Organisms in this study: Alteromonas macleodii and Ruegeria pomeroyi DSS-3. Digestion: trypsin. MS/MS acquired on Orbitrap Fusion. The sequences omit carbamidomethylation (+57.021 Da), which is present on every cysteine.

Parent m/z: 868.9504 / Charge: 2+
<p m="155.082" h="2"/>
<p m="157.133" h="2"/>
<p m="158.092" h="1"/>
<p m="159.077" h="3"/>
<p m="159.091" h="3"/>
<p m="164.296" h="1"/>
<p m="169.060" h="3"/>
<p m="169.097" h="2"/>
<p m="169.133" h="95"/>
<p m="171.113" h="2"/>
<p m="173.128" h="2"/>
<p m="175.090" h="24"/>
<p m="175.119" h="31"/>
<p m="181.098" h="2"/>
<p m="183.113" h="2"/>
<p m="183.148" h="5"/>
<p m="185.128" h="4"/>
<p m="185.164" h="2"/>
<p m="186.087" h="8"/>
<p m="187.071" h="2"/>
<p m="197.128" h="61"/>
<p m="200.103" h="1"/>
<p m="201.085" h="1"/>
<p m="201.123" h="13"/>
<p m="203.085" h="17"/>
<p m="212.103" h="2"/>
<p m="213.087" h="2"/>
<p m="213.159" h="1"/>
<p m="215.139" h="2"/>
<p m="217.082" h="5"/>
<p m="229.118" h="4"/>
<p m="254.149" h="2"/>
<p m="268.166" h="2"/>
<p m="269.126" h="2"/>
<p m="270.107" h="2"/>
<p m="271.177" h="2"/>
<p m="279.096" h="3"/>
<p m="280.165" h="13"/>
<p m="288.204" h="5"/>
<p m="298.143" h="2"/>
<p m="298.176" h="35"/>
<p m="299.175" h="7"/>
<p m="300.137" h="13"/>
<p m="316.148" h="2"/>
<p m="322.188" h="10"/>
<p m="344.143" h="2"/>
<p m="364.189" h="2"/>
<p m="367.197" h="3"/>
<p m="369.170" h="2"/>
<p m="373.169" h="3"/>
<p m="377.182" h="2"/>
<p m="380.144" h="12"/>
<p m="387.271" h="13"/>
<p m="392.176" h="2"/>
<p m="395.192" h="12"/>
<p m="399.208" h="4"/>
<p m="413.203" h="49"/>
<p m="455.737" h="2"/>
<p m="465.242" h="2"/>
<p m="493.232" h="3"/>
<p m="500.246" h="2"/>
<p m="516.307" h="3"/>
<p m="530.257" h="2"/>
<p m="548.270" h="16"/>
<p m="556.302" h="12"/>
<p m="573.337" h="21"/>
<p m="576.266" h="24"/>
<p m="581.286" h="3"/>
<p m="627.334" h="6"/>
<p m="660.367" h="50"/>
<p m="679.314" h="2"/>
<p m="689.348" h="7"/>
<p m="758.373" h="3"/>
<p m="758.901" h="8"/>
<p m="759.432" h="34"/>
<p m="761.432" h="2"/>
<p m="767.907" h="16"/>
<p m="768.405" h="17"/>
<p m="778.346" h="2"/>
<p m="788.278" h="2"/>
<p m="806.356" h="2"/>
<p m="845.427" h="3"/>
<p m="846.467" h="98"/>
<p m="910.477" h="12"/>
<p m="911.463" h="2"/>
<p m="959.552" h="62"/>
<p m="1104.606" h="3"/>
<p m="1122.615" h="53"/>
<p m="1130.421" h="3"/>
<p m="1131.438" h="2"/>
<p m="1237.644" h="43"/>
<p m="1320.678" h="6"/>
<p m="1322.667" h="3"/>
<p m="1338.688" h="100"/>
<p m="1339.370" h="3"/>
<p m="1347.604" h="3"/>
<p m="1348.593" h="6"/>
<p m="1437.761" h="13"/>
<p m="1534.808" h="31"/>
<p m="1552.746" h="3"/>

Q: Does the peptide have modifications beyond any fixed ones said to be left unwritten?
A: No, none to report.

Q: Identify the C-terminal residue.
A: Arginine, symbol R.

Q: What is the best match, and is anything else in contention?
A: AMPVTDYLSVSGEVLR - 99%

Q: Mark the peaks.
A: 158.092 y1-NH3; 159.077 GE-CO internal; 169.060 GE-H2O internal; 169.133 PV-CO internal; 173.128 VT-CO internal; 175.090 a2; 175.119 y1; 183.113 VT-H2O internal; 185.164 VL-CO internal; 187.071 GE internal; 197.128 PV internal; 201.123 VT internal; 203.085 b2; 213.159 VL internal; 217.082 TD internal; 229.118 EV internal; 271.177 y2-NH3; 279.096 DY internal; 280.165 PVT-H2O internal; 288.204 y2; 298.176 PVT internal; 300.137 b3; 316.148 VTD internal; 364.189 YLS internal; 373.169 VSGE internal; 380.144 TDY internal; 387.271 y3; 399.208 b4; 413.203 PVTD internal; 493.232 TDYL internal; 516.307 y4; 556.302 y5-NH3; 573.337 y5; 576.266 PVTDY internal; 660.367 y6; 689.348 PVTDYL internal; 758.901 y14-H2O++; 759.432 y7; 767.907 y14++; 768.405 y14++ isotope; 778.346 b7; 846.467 y8; 959.552 y9; 1104.606 y10-H2O; 1122.615 y10; 1237.644 y11; 1320.678 y12-H2O; 1338.688 y12; 1437.761 y13; 1534.808 y14

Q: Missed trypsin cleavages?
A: None present.

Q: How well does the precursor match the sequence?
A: Computed m/z 868.9480, giving +2.7 ppm error.